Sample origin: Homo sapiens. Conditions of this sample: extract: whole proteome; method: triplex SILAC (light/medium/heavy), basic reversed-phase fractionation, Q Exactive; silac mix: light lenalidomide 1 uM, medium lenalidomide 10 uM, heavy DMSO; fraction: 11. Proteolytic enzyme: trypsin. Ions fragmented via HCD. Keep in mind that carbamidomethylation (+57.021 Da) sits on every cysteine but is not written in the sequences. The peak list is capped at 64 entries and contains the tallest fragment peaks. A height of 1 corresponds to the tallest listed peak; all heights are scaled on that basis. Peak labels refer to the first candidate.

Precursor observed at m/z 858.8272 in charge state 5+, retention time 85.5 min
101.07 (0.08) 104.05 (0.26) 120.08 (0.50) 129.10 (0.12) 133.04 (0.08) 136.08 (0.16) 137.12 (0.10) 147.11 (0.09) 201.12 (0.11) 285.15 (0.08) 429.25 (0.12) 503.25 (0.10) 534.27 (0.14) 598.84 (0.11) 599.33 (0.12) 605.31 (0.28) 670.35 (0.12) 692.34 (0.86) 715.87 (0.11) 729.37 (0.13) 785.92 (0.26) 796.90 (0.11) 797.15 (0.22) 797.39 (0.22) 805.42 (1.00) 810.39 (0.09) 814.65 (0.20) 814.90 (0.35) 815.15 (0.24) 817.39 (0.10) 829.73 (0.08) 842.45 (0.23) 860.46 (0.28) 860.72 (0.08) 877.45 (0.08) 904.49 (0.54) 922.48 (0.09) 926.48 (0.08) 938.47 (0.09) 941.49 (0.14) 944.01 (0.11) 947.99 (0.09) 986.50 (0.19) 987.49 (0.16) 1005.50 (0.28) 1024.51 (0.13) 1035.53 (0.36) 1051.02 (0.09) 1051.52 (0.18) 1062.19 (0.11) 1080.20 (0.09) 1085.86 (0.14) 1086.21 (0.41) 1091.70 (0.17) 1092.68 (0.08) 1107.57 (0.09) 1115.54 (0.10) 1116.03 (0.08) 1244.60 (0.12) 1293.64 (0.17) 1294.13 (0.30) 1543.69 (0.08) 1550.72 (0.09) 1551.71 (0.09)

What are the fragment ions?
mz,ion
101.07,Imm-Q
104.05,Imm-M
129.10,y(1)-H2O
133.04,Imm-C(cam)
147.11,y(1)
201.12,internal-VT
534.27,y(4)
598.84,b(11)²⁺
599.33,b(11)²⁺ 13C
605.31,y(5)
692.34,y(6)
729.37,b(13)²⁺
785.92,b(14)²⁺
805.42,y(7)
829.73,b(21)³⁺
842.45,b(15)²⁺
904.49,y(8)
922.48,b(16)²⁺
986.50,b(17)²⁺
1035.53,y(9)
1051.02,b(18)²⁺
1051.52,b(18)²⁺ 13C
1062.19,b(27)³⁺
1085.86,b(28)³⁺
1086.21,b(28)³⁺ 13C
1115.54,b(19)²⁺
1293.64,b(22)²⁺

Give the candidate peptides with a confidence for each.
RGPSVTEKEVLTCILCQEEQEVKIENNAMVLSACVQK (prob. 99%)